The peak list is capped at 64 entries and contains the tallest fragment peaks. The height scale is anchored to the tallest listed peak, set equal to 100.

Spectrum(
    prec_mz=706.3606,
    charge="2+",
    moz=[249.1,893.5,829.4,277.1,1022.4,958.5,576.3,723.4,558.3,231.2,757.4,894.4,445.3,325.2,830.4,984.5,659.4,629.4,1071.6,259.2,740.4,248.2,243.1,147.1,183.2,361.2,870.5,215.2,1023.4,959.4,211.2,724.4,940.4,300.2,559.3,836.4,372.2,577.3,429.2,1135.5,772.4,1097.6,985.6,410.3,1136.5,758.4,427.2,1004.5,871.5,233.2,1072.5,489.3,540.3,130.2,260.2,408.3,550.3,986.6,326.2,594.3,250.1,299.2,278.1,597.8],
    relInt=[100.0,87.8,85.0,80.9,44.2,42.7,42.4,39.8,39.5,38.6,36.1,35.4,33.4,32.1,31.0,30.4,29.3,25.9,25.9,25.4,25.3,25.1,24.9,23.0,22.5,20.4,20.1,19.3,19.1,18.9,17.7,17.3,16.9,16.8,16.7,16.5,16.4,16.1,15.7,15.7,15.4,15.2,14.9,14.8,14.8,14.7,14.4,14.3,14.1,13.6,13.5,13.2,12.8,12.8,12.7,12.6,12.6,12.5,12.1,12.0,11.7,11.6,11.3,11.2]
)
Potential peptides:
- EFLEGLM(+15.99)SQLTK, 0.99
PTMs: oxidation on M7; Matched intensity: 45%; Bond coverage: 9 of 11; Protein's organism: Trichodesmium erythraeum
Peak annotations: y1 = 147.1; y2-NH3 = 231.2; y2 = 248.2; a2 = 249.1; b2-H2O = 259.2; b2 = 277.1; y3 = 361.2; b3-H2O = 372.2; y4 = 489.3; b5-H2O or y5-H2O = 558.3; y5 = 576.3; y5 isotope = 577.3; y6 = 723.4; y6 isotope = 724.4; y7 or b7 = 836.4; y8 = 893.5; y8 isotope = 894.4; y9-H2O = 1004.5; y9 = 1022.4; y9 isotope = 1023.4; y10 = 1135.5

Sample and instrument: Source organism: Trichodesmium erythraeum IMS101. Proteolysis was carried out with trypsin. These spectra were measured on Orbitrap Fusion. Low-resolution MS/MS; allow 0.5 m/z on fragment masses.